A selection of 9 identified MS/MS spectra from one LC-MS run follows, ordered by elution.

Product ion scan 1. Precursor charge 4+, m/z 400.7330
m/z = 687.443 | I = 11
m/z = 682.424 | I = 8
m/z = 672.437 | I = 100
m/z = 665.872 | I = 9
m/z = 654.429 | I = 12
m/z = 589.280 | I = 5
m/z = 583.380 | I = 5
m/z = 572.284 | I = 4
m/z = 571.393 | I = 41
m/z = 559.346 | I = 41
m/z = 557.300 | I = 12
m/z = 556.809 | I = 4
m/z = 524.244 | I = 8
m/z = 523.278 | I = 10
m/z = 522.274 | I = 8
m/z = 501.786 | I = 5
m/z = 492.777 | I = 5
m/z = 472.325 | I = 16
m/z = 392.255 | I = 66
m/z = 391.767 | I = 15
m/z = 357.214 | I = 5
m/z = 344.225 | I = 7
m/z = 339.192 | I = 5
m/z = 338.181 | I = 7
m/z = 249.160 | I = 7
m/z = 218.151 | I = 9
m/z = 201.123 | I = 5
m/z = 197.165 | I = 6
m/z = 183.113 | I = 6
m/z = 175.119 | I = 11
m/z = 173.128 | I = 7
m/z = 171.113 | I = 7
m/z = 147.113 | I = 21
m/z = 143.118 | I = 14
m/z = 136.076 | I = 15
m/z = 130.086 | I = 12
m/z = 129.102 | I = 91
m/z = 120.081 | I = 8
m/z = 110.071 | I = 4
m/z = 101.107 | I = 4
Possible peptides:
#1 AVVSLQEENNKLKK (0.90)
Error: +2.3 ppm
Matched intensity: 30%
Bond coverage: 5 of 13
Protein: Alanine--tRNA ligase (alaS, F0RBR1)
Location: 729-742
Species: Cellulophaga lytica
Neutral mass: 1598.903 Da
Matched peaks: 101.107 = imm. K, 129.102 = y1-H2O, 130.086 = y1-NH3, 143.118 = a2, 147.113 = y1, 171.113 = b2, 357.214 = b4, 492.777 = y8-H2O++, 501.786 = y8++, 556.809 = y9-H2O++, 557.300 = y9-NH3++, 665.872 = y11++

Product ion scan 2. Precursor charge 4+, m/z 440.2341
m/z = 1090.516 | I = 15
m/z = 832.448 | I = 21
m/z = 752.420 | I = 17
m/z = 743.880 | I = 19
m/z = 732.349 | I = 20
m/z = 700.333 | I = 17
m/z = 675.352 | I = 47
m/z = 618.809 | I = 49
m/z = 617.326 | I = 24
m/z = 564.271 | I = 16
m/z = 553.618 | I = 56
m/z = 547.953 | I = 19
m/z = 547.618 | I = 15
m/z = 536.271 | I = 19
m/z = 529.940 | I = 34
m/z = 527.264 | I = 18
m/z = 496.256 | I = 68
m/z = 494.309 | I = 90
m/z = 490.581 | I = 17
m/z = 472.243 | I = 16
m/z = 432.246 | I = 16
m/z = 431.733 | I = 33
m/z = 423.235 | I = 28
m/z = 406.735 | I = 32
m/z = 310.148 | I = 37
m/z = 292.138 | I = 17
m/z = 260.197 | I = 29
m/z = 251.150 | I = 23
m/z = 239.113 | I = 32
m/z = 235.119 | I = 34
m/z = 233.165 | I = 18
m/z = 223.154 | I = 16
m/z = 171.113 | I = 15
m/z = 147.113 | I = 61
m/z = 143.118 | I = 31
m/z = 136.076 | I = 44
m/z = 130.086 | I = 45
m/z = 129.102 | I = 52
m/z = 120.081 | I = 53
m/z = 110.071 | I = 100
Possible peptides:
#1 VATHLFEQSNHPHIK (0.99)
Error: +3.6 ppm
Matched intensity: 77%
Bond coverage: 9 of 14
Protein: 37kDa nucleoid-associated protein (Celly_0091, F0RFW6)
Location: 93-107
Species: Cellulophaga lytica
Neutral mass: 1756.907 Da
Matched peaks: 110.071 = imm. H, 120.081 = imm. F, 129.102 = y1-H2O, 130.086 = y1-NH3, 143.118 = a2, 147.113 = y1, 171.113 = b2, 223.154 = int. HL-CO, 235.119 = int. HP, 239.113 = int. TH, 251.150 = int. HL, 260.197 = y2, 292.138 = int. ATH-H2O, 310.148 = int. ATH, 423.235 = int. ATHL, 472.243 = y8-NH3++, 494.309 = y4, 496.256 = y12+++, 527.264 = int. HLFE, 529.940 = y13+++, 536.271 = y9-H2O++, 553.618 = y14+++, 618.809 = y10++, 675.352 = y11++, 743.880 = y12++, 832.448 = y7

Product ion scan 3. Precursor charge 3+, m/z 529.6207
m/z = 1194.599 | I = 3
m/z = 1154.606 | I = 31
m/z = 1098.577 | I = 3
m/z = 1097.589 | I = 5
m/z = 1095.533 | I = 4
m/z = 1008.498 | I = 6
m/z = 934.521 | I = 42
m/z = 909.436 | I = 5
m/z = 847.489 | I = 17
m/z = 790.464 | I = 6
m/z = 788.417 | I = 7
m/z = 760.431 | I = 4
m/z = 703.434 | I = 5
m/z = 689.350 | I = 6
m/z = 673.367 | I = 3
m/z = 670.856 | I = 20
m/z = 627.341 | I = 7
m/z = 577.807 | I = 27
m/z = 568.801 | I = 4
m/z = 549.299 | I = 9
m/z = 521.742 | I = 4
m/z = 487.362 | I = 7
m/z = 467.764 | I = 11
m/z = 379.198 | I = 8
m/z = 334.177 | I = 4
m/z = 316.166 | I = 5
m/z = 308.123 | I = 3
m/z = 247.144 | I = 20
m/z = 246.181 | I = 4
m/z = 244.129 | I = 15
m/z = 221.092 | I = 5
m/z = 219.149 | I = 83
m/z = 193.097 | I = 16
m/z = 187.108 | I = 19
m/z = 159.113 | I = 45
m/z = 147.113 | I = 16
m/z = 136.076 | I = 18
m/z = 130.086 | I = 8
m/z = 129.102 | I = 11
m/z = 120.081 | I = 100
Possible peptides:
#1 FVSVGYSGSTDKLVK (0.99)
Error: +3.2 ppm
Matched intensity: 91%
Bond coverage: 11 of 14
Protein: Redoxin domain protein (Celly_2267, F0RG96)
Location: 613-627
Species: Cellulophaga lytica
Neutral mass: 1585.840 Da
Matched peaks: 120.081 = imm. F, 129.102 = y1-H2O, 130.086 = y1-NH3, 136.076 = imm. Y, 147.113 = y1, 159.113 = int. VS-CO, 187.108 = int. VS, 193.097 = int. GY-CO, 219.149 = a2, 221.092 = int. GY, 244.129 = int. DK, 246.181 = y2, 247.144 = b2, 308.123 = int. GYS, 316.166 = b3-H2O, 334.177 = b3, 467.764 = y9++, 487.362 = y4, 549.299 = y10++, 568.801 = y11-H2O++, 577.807 = y11++, 627.341 = y12++, 670.856 = y13++, 703.434 = y6, 790.464 = y7, 847.489 = y8, 934.521 = y9, 1097.589 = y10, 1154.606 = y11

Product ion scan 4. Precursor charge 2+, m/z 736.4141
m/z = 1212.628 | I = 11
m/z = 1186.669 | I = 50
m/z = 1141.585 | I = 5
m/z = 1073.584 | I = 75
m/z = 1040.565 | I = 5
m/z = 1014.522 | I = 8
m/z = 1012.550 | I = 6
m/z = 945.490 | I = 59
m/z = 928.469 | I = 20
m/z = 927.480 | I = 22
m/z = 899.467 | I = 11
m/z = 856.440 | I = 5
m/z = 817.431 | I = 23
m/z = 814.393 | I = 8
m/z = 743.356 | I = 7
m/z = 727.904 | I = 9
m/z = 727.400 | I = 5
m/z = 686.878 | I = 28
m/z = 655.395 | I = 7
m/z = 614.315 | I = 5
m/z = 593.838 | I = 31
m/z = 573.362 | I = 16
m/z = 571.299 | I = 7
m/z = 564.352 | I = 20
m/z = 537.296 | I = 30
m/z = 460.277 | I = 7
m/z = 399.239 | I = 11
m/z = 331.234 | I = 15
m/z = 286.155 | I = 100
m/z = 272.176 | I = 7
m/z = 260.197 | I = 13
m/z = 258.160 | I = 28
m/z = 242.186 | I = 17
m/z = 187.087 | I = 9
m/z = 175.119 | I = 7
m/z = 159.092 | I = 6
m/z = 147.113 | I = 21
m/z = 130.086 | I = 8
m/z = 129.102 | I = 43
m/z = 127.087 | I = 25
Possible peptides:
#1 VWIKQEDLEALK (0.99)
Error: +3.7 ppm
Matched intensity: 86%
Bond coverage: 10 of 11
Protein: Inosine/uridine-preferring nucleoside hydrolase (Celly_1373, F0RHT6)
Location: 242-253
Species: Cellulophaga lytica
Neutral mass: 1470.814 Da
Matched peaks: 129.102 = y1-H2O, 130.086 = y1-NH3, 147.113 = y1, 159.092 = imm. W, 242.186 = y2-H2O, 258.160 = a2, 260.197 = y2, 286.155 = b2, 331.234 = y3, 399.239 = b3, 460.277 = y4, 537.296 = y9++, 571.299 = b9++, 573.362 = y5, 593.838 = y10++, 655.395 = b5, 686.878 = y11++, 727.904 = precursor-NH3++, 817.431 = y7, 899.467 = b7, 927.480 = y8-H2O, 928.469 = y8-NH3, 945.490 = y8, 1012.550 = b8, 1073.584 = y9, 1141.585 = b9, 1186.669 = y10, 1212.628 = b10

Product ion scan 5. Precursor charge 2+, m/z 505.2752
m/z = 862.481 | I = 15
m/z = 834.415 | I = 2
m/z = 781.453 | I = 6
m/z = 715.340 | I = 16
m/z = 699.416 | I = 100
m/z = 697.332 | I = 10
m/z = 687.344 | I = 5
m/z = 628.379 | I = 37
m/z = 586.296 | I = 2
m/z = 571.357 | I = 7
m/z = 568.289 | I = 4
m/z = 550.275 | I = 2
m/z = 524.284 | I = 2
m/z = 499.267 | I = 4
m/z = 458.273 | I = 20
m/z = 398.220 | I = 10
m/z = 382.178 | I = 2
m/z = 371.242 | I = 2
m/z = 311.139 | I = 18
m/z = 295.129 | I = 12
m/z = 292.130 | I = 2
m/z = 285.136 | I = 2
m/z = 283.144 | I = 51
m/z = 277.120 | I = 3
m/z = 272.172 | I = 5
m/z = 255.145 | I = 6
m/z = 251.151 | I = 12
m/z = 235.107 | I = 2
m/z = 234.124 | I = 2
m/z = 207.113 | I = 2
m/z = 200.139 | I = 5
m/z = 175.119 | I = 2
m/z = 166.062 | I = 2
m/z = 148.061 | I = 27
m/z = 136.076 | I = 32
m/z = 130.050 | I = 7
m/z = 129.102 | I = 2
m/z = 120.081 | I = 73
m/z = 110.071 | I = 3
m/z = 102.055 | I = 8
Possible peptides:
#1 FYAGLSVPR (0.90)
Error: -3.4 ppm
Matched intensity: 72%
Bond coverage: 8 of 8
Protein: Putative membrane protein (Celly_0514, F0RA20)
Location: 175-183
Species: Cellulophaga lytica
Neutral mass: 1008.536 Da
Matched peaks: 120.081 = imm. F, 136.076 = imm. Y, 175.119 = y1, 207.113 = int. YA-CO, 235.107 = int. YA, 255.145 = y2-NH3, 272.172 = y2, 283.144 = a2, 292.130 = int. YAG, 311.139 = b2, 371.242 = y3, 382.178 = b3, 458.273 = y4, 571.357 = y5, 628.379 = y6, 699.416 = y7, 862.481 = y8

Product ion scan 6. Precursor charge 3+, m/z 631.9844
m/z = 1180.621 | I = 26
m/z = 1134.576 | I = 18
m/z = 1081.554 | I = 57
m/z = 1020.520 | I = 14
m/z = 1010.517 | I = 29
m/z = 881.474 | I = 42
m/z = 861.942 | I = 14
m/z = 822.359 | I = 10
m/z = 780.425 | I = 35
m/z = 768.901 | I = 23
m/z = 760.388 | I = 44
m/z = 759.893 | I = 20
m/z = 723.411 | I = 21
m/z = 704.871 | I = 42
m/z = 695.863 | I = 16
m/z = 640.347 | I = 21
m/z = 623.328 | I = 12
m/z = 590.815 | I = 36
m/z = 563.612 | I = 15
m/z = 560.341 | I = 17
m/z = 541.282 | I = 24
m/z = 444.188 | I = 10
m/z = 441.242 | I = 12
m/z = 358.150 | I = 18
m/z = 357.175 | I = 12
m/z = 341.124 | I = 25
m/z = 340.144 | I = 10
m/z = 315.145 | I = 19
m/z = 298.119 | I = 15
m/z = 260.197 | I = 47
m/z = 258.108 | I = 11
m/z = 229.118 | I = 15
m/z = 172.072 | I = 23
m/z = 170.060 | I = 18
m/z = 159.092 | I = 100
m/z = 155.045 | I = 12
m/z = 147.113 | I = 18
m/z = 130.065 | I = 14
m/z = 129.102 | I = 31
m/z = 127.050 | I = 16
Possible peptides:
#1 GNWQEVVAETGYGKDLK (0.99)
Error: +2.4 ppm
Matched intensity: 86%
Bond coverage: 13 of 16
Protein: Glucose-methanol-choline oxidoreductase (Celly_1667, F0RAT5)
Location: 399-415
Species: Cellulophaga lytica
Neutral mass: 1892.931 Da
Matched peaks: 129.102 = y1-H2O, 147.113 = y1, 155.045 = b2-NH3, 159.092 = imm. W, 172.072 = b2, 229.118 = int. EV, 258.108 = int. QE, 260.197 = y2, 315.145 = int. WQ, 340.144 = b3-H2O, 341.124 = b3-NH3, 357.175 = int. QEV, 358.150 = b3, 441.242 = y8++, 444.188 = int. WQE, 541.282 = y10++, 560.341 = y5, 590.815 = y11++, 640.347 = y12++, 695.863 = y13-H2O++, 704.871 = y13++, 723.411 = y6, 759.893 = y14-H2O++, 760.388 = y14-NH3++, 768.901 = y14++, 780.425 = y7, 861.942 = y15++, 881.474 = y8, 1010.517 = y9, 1081.554 = y10, 1180.621 = y11

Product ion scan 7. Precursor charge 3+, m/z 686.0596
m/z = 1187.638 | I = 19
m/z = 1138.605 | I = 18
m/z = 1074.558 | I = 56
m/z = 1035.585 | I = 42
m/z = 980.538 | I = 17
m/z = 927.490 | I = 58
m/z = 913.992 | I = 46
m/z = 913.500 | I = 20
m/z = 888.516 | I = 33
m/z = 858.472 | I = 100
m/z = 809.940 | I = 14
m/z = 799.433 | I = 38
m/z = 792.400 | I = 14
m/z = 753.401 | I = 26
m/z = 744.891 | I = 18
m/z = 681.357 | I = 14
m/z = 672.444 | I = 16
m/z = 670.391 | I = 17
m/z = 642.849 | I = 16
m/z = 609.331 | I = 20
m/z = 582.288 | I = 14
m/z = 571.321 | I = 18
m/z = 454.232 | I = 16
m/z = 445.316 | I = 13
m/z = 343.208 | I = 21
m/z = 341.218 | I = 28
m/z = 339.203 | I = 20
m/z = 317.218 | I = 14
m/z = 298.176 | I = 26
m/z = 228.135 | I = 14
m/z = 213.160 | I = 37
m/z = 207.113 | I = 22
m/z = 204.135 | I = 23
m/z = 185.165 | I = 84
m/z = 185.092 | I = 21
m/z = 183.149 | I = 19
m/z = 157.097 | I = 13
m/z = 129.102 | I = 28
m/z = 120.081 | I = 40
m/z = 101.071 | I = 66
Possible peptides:
#1 LVQPIQDQVFSEVQKIGK (0.90)
Error: +10.0 ppm
Matched intensity: 64%
Bond coverage: 10 of 17
Protein: Outer membrane chaperone Skp (OmpH) (Celly_1947, F0RD68)
Location: 120-137
Species: Cellulophaga lytica
Neutral mass: 2055.157 Da
Matched peaks: 101.071 = imm. Q, 120.081 = imm. F, 129.102 = y1-H2O, 185.165 = a2, 204.135 = y2, 213.160 = b2, 228.135 = int. VQ, 317.218 = y3, 339.203 = int. QPI, 341.218 = b3, 445.316 = y4, 454.232 = int. PIQD, 582.288 = int. PIQDQ, 672.444 = y6, 681.357 = int. PIQDQV, 744.891 = y13-NH3++, 753.401 = y13++, 809.940 = y14++, 858.472 = y15++, 888.516 = y8, 913.500 = y16-H2O++, 913.992 = y16-NH3++, 1035.585 = y9
Looks chimeric with: SPLFQEVLDAPR, charge 2, m/z 686.37; its peaks: 185.092 = b2, 298.176 = b3, 343.208 = y3, 571.321 = y5, 670.391 = y6, 799.433 = y7, 927.490 = y8, 1074.558 = y9, 1187.638 = y10

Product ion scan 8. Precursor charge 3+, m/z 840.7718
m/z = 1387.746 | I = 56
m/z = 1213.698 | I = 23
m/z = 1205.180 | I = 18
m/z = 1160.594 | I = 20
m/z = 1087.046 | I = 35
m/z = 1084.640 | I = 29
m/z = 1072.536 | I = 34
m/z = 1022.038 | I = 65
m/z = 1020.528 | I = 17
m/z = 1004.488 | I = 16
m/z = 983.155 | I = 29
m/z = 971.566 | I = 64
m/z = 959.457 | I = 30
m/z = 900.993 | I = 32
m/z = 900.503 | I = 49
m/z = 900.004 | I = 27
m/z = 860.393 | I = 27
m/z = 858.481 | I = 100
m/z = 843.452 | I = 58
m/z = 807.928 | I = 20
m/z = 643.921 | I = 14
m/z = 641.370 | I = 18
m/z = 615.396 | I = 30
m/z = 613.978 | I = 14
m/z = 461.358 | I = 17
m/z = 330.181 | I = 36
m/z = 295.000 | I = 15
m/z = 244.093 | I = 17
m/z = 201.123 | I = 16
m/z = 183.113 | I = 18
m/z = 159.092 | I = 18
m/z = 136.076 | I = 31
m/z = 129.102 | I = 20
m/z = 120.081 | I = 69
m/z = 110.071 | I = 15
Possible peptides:
#1 ISFMNEIANIC[+71.0371]EIIGADVNKVR (0.90)
Protein: UDP-glucose 6-dehydrogenase (Celly_2639, F0R9W1)
Location: 222-243
Species: Cellulophaga lytica
Neutral mass: 2519.294 Da
Matched peaks: 120.081 = imm. F, 183.113 = b2-H2O, 201.123 = b2, 244.093 = int. NE, 330.181 = b3-H2O, 615.396 = y5, 807.928 = y14++, 843.452 = y15++, 858.481 = y8, 900.004 = y16++, 900.503 = y16++ isotope, 971.566 = y9, 1084.640 = y10, 1087.046 = y19++, 1160.594 = y20++, 1213.698 = y11, 1387.746 = y12

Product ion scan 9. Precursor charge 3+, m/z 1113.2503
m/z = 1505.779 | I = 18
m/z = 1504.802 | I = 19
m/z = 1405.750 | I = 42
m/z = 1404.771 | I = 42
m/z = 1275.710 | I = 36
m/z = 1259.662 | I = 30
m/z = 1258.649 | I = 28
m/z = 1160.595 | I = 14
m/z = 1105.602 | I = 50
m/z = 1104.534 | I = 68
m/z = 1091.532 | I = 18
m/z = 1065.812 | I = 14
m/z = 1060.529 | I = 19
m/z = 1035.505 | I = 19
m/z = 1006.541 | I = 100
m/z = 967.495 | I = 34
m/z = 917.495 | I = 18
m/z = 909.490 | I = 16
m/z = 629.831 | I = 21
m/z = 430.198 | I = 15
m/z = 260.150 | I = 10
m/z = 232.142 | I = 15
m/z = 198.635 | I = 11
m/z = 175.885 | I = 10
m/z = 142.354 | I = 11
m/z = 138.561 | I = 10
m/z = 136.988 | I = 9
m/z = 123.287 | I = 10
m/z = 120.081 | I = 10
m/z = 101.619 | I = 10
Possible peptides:
#1 DRIQLYQNQVFVTDNVEGIVPEFLTMLR (0.90)
Error: +3.4 ppm
Matched intensity: 58%
Bond coverage: 9 of 27
Protein: Chaperone protein HtpG (Celly_0492, F0R9Z8)
Location: 297-324
Species: Cellulophaga lytica
Neutral mass: 3336.729 Da
Matched peaks: 120.081 = imm. F, 629.831 = b10++, 909.490 = y7, 917.495 = b7, 967.495 = b16++, 1006.541 = y8, 1060.529 = b18++, 1105.602 = y9, 1258.649 = b10, 1259.662 = b10 isotope, 1275.710 = y11, 1404.771 = y12, 1504.802 = b12

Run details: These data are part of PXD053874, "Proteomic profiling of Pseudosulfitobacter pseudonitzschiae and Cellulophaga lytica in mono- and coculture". Species in the dataset: Cellulophaga lytica and Pseudosulfitobacter pseudonitzschiae. Conditions of this sample: material: cells from agar colonies; medium: RMAR agar (1.2% agar). Proteolytic enzyme: trypsin. Fragmentation by HCD; spectra measured on Orbitrap Exploris 480.